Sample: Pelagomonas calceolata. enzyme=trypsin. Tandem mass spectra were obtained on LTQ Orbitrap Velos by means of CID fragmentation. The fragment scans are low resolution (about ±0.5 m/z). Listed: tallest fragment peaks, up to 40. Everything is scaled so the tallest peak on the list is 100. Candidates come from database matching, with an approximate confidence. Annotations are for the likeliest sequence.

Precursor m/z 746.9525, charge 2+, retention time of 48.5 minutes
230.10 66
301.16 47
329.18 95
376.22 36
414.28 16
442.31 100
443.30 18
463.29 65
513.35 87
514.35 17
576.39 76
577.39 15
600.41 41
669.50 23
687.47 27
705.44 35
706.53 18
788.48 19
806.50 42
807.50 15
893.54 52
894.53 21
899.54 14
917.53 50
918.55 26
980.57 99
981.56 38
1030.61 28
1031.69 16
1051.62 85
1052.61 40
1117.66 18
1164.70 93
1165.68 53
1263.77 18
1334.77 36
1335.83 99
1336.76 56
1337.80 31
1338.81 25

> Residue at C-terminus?
That is lysine (K).

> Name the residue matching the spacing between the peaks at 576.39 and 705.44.
Delta = 129.05; match: glutamate (E) (residue mass 129.04).

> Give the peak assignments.
301.16 a1, 329.18 b1, 376.22 y1, 414.28 a2, 442.31 b2, 443.30 b2 isotope, 463.29 y2, 513.35 b3, 514.35 b3 isotope, 576.39 y3, 577.39 y3 isotope, 600.41 b4, 669.50 b5-H2O, 687.47 b5, 705.44 y4, 706.53 y4 isotope, 788.48 b6, 806.50 y5, 807.50 y5 isotope, 893.54 y6, 894.53 y6 isotope, 899.54 b7-H2O, 917.53 b7, 918.55 b7 isotope, 980.57 y7, 981.56 y7 isotope, 1030.61 b8, 1031.69 b8 isotope, 1051.62 y8, 1052.61 y8 isotope, 1117.66 b9, 1164.70 y9, 1165.68 y9 isotope

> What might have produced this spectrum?
(+229.16)-VLASSTELSK(+229.16)
Confidence: secure, 99%

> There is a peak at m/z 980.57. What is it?
The annotation at m/z 980.57 is y7, which stands for the last 7 residues (SSTELSK), charge 1+.

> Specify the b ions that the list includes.
b1, b2, b3, b4, b5, b6, b7, b8 and b9.

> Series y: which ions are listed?
y1, y2, y3, y4, y5, y6, y7, y8 and y9.